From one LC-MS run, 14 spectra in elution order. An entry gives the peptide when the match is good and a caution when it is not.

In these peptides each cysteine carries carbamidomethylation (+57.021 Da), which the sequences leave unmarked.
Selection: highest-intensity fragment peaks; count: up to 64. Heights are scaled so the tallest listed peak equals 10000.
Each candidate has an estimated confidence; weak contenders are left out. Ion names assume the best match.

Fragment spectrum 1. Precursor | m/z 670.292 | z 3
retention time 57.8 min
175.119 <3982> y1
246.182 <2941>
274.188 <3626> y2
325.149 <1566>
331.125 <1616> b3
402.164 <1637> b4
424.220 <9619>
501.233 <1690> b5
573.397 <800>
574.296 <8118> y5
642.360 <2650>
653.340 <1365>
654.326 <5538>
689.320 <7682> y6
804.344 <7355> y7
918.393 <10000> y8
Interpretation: TN[Deamidated]NAVQQNGYNDDGNEVR
Probability: 50%
Other contenders: TNN[Deamidated]AVQQNGYNDDGNEVR, probability 45%

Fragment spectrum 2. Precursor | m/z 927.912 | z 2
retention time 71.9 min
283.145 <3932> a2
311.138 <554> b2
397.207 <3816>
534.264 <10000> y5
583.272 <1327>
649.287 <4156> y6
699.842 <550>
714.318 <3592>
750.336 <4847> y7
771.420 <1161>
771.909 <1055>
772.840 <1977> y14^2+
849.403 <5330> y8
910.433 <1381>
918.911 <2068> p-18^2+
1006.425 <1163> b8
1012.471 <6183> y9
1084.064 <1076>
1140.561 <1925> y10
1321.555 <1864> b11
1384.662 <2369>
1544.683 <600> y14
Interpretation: FYSDSDKYVTN[Deamidated]GSTNR
Probability: 90%
Molecular formula: C79H115N21O31
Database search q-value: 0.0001
Order taken from the database: F1-Y2, S3-D6, G12-R16

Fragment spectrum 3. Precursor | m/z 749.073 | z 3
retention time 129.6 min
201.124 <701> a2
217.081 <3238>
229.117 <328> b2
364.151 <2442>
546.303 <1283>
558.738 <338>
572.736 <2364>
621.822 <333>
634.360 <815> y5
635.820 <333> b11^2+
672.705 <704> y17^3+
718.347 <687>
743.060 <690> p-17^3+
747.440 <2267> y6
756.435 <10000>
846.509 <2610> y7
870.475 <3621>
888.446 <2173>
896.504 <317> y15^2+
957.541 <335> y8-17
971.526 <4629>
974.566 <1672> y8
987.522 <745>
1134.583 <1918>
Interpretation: VESHFDKITNVQVIMKVEK selected as M+1
Probability: 90%
Molecular formula: C100H166N26O30S
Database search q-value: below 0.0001
Order taken from the database: V1-E2, S3-H4, F5-V11, M15-K19

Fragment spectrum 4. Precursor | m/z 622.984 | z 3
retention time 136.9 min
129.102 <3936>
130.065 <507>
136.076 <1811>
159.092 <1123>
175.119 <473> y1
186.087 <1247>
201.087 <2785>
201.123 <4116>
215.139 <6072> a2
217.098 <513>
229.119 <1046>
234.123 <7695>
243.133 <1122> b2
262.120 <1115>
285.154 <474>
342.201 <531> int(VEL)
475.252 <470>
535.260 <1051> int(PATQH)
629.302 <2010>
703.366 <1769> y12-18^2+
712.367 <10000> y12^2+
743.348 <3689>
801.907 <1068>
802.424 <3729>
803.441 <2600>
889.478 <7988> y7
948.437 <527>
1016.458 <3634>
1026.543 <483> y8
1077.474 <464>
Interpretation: ELAEPATQHPEVELFR selected as M+1
Probability: 80%

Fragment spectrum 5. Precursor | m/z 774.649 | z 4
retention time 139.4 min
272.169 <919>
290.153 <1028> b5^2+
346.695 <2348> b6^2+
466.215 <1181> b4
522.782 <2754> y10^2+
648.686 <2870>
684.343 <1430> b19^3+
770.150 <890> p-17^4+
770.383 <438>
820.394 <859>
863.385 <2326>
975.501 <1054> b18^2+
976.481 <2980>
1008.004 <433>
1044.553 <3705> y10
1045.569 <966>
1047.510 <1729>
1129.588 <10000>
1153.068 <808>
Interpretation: RDGHILVGSTLEHAGYDKTPTADALESLK selected as M+1
Probability: 35%
Other contenders: RDGHILVGSTLEHAGYDKTPTGEALESLK selected as M+1, probability 15%; RDGHILVGSTLEHAGYDKTPTEDALASLK selected as M+1, probability 5%

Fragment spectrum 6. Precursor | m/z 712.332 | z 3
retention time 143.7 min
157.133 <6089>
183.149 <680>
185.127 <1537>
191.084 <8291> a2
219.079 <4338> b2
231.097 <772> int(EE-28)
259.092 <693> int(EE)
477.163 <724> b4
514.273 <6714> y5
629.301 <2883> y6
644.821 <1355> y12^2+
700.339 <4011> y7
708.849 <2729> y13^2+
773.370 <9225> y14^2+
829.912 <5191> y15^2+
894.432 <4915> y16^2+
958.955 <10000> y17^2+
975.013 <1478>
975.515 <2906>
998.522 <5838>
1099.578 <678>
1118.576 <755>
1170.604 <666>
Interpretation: SMEEIEQFRADVAN[Deamidated]GANPR
Probability: 99%
Molecular formula: C88H139N27O33S
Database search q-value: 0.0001
Order taken from the database: S1-M2, F8-V12, G15-R19

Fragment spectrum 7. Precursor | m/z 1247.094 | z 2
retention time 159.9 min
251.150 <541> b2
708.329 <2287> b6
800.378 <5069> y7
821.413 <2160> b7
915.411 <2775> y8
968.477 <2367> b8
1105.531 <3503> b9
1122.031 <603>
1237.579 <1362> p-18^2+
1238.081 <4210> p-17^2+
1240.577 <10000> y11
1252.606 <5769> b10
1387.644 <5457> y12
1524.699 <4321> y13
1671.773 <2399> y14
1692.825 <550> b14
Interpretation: HLEQAELFHFPLDDAAHQSMR selected as M+1
Probability: 90%
Molecular formula: C110H162N32O33S
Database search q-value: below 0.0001
Order taken from the database: H1-L2, E3-E6, P11-D13, A15-R21

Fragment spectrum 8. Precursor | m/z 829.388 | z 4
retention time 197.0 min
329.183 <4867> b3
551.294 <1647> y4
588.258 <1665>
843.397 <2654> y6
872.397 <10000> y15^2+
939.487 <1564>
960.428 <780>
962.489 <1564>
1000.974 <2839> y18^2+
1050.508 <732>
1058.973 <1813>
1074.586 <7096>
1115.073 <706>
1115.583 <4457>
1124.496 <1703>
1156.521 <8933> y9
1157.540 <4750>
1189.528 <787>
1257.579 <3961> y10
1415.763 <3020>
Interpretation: SIQLGFSSVM[Oxidation]MDGSLGEDGKTPTDYEYNVR selected as M+2
Probability: 30%
Other contenders: SIQLGFSSVMM[Oxidation]DGSLGEDGKTPTDYEYNVR selected as M+2, probability 30%

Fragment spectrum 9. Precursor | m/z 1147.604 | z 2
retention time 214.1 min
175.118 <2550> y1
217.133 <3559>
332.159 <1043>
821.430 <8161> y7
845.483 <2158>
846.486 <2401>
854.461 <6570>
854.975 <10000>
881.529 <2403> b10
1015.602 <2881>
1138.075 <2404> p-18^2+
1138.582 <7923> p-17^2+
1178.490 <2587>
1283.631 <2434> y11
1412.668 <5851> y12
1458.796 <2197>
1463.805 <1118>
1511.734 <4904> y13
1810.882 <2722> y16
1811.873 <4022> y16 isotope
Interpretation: GLGGVVGNKVESFLDQGIQGYR selected as M+1
Probability: 90%
Molecular formula: C101H161N29O32
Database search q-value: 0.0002
Order taken from the database: G1-V6, G7-K9, S12-D15, Q16-Y21

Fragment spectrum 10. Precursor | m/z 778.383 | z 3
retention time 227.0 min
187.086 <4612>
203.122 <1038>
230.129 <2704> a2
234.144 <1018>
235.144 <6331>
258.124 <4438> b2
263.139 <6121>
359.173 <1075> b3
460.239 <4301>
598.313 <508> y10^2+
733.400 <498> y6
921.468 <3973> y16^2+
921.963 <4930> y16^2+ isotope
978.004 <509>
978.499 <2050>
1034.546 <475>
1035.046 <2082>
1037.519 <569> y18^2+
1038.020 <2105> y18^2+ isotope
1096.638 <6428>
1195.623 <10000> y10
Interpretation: AWTMGTNFNLPHDISVVWSR selected as M+2
Probability: 80%

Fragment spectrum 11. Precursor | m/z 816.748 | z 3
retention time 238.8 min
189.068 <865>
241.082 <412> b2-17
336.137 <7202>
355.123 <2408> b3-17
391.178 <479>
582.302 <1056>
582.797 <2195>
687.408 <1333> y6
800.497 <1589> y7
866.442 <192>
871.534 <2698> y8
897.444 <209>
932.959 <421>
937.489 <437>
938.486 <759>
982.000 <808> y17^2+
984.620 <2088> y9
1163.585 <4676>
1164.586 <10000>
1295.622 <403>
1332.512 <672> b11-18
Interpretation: QENLDEFTDEEILALANNLKK selected as M+1
Probability: 45%
Other contenders: QENLDEFTDEEIIALANNLKK selected as M+1, probability 45%

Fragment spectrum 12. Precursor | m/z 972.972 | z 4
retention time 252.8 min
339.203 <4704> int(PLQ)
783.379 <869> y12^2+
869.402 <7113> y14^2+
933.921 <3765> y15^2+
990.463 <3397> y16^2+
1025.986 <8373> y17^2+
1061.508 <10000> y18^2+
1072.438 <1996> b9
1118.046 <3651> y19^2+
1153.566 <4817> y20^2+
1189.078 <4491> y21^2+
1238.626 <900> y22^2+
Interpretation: SYHDYGTFTPLQVAAIAALEGDQQCVRDIAEQYR selected as M+3
Probability: 90%
Molecular formula: C170H257N47O56S
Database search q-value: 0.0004
Order taken from the database: S1-T9, P10-Q12, G21-D22, Q23-R34

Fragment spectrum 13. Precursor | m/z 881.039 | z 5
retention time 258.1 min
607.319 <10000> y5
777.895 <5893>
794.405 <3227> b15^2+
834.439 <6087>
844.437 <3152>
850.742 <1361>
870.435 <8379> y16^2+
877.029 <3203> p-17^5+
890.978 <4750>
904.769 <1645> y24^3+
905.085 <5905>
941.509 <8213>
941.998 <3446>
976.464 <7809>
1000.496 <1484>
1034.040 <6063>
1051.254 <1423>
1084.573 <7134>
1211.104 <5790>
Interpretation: AKNEASDKPFGTLIDVYESGFEFIGHSMRPAPLADPTSFR selected as M+3
Probability: 60%

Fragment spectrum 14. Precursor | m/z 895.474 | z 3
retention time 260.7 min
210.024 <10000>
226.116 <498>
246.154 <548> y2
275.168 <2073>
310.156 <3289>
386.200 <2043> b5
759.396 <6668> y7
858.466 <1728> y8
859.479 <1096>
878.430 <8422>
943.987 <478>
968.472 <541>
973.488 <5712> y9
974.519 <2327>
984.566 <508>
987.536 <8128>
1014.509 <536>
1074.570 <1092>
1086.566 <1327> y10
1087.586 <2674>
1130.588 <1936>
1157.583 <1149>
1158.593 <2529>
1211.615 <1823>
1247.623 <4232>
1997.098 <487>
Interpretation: SGAAVIDALSTAGVDVVAIDVGDDLLAR selected as M+1
Probability: 40%
Other contenders: SGAAVIDALTSAGVDVVAIDVGDDLLAR selected as M+1, probability 15%

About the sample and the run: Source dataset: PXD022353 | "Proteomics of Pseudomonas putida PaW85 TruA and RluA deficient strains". organism=Pseudomonas putida KT2440. Conditions of this sample: strain: PaW85 (KT2440 isogenic); material: whole cells; genotype: rluA deletion; medium: M9 glucose + casamino acids; time: mid-log phase. Protein digestion was performed with trypsin. The instrument used was LTQ Orbitrap XL.